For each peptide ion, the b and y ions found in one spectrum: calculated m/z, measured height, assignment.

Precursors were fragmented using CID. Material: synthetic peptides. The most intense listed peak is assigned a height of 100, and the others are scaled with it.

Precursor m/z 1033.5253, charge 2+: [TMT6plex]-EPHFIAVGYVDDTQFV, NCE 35
359.213	13	b1
393.213	2	y3
456.266	2	b2
494.261	4	y4
540.806	23	b8^2
593.324	18	b3
609.288	2	y5
622.337	13	b9^2
671.871	11	b10^2
724.315	3	y6
729.385	23	b11^2
740.393	31	b4
786.898	63	b12^2
805.896	7	y14^2
823.383	8	y7
837.422	33	b13^2
853.477	68	b5
854.422	26	y15^2
901.452	89	b14^2
924.514	64	b6
974.986	100	b15^2
986.447	9	y8
1023.582	39	b7
1043.468	4	y9
1080.604	19	b8
1142.536	11	y10
1213.573	12	y11
1243.667	33	b9
1326.658	5	y12
1342.736	39	b10
1457.763	16	b11
1473.726	3	y13
1572.790	17	b12
1673.837	6	b13
1707.838	12	y15
1801.896	1	b14

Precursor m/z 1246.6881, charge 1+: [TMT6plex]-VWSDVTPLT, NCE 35
515.318	6	b2
602.350	4	b3
717.377	61	b4
816.445	44	b5
917.493	100	b6
1014.546	3	b7
1127.630	36	b8

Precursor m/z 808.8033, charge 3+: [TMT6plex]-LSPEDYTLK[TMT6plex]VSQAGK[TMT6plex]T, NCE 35
343.254	21	b1
430.286	22	b2
477.323	4	y2
527.339	1	b3
534.345	15	y3
605.382	20	y4
638.903	12	y8^2
656.382	29	b4
695.445	11	y9^2
733.441	21	y5
745.969	20	y10^2
753.434	100	b9^2
771.409	97	b5
820.473	32	y6
827.501	96	y11^2
846.485	24	b11^2
885.014	14	y12^2
910.514	23	b12^2
919.541	26	y7
934.472	6	b6
946.032	11	b13^2
949.535	2	y13^2
974.543	6	b14^2
998.062	85	y14^2
1035.520	8	b7
1041.578	72	y15^2
1148.604	4	b8
1153.172	1	b15^2
1276.799	6	y8
1389.883	2	y9